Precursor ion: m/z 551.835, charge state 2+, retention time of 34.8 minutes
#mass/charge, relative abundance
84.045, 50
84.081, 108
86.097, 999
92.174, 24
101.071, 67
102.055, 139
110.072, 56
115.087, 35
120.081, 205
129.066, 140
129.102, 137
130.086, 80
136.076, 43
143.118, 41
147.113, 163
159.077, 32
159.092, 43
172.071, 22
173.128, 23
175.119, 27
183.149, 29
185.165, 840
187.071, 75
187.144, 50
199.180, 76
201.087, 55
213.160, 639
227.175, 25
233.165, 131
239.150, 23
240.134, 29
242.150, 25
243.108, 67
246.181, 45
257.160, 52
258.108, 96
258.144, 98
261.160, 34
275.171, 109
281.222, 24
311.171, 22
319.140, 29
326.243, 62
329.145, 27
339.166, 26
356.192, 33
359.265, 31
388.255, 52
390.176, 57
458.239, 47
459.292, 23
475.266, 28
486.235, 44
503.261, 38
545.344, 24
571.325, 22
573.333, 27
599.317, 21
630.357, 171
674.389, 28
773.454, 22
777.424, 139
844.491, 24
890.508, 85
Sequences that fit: {"VLLFGNAIQK": 0.99}
Intensity explained: 76% | Cleavages seen: 8 of 9 | Neutral mass: 1101.655 Da | Order not shown by the fragments: V1-L2
Explained peaks: 84.045 immonium Q-NH3, 84.081 immonium K-NH3, 86.097 immonium L/I, 101.071 immonium Q, 120.081 immonium F, 129.102 y(1)-H2O, 130.086 y(1)-NH3, 147.113 y(1), 172.071 GN internal, 185.165 a(2), 199.180 LL-CO internal, 213.160 b(2), 227.175 LL internal, 233.165 LF-CO internal, 242.150 IQ internal, 243.108 GNA internal, 257.160 y(2)-H2O, 258.144 y(2)-NH3, 261.160 LF internal, 275.171 y(2), 319.140 FGN internal, 326.243 b(3), 356.192 GNAI internal, 388.255 y(3), 390.176 FGNA internal, 459.292 y(4), 573.333 y(5), 630.357 y(6), 777.424 y(7), 890.508 y(8)

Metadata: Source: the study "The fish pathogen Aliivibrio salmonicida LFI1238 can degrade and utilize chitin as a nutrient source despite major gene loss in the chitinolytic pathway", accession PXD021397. The sample material stems from Aliivibrio salmonicida LFI1238. Sample conditions: strain: LFI1238; medium: minimal medium with 1% beta-chitin as sole carbon source; time: mid-exponential phase. Digest: trypsin. The instrument was Q Exactive, and the fragmentation method was HCD.